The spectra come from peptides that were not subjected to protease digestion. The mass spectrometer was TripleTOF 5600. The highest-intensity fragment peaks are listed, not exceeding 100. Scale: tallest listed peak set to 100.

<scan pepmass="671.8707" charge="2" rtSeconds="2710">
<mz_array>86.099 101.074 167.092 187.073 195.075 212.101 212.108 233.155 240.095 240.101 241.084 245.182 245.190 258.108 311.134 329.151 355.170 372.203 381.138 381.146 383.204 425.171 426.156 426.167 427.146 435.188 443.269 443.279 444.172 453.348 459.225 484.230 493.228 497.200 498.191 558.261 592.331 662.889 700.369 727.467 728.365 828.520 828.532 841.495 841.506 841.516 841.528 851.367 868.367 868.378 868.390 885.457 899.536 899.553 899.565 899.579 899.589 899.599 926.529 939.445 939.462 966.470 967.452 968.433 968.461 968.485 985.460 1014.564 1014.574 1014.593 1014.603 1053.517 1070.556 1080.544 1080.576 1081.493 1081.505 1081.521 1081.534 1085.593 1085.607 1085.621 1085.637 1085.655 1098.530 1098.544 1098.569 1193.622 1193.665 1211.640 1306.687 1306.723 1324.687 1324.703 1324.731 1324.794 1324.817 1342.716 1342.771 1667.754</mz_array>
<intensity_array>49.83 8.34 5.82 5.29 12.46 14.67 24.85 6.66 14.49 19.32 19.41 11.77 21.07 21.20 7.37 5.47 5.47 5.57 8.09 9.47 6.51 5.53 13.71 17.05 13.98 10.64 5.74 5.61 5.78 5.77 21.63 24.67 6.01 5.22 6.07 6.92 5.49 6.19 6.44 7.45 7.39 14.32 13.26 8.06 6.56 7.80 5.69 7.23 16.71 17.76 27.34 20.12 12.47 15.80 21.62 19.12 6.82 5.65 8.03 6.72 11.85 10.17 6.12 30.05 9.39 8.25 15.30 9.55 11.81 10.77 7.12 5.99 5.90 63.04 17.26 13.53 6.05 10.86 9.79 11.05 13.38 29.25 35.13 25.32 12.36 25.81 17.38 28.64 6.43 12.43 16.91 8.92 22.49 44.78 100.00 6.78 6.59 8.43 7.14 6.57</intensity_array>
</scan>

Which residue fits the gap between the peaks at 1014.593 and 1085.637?
A residue mass of 71.037, that of alanine (A), matches the observed gap of 71.044.

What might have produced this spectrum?
QEADATNRVILL (very high)

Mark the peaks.
y2 at 245.182, y7 at 828.532, y8 at 899.565, y9 at 1014.593, y10 at 1085.637, b2 at 258.108, b3 at 329.151, b4 at 444.172, b9 at 985.460, b10 at 1098.544, b11 at 1211.640, b2-H2O at 240.095, b2-NH3 at 241.084, b3-H2O at 311.134, b4-H2O at 426.167, b4-NH3 at 427.146, b5-H2O at 497.200, b5-NH3 at 498.191, b8-H2O at 868.390, b8-NH3^2+ at 435.188, b9-H2O at 967.452, b9-NH3 at 968.433, b9-H2O^2+ at 484.230, b10-H2O at 1080.544, b10-NH3 at 1081.521, b11-H2O at 1193.622, a10 at 1070.556, imm(L/I) at 86.099

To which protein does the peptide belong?
Dynein axonemal heavy chain 17 (DNAH17, Q9UFH2), residues 3312 to 3323.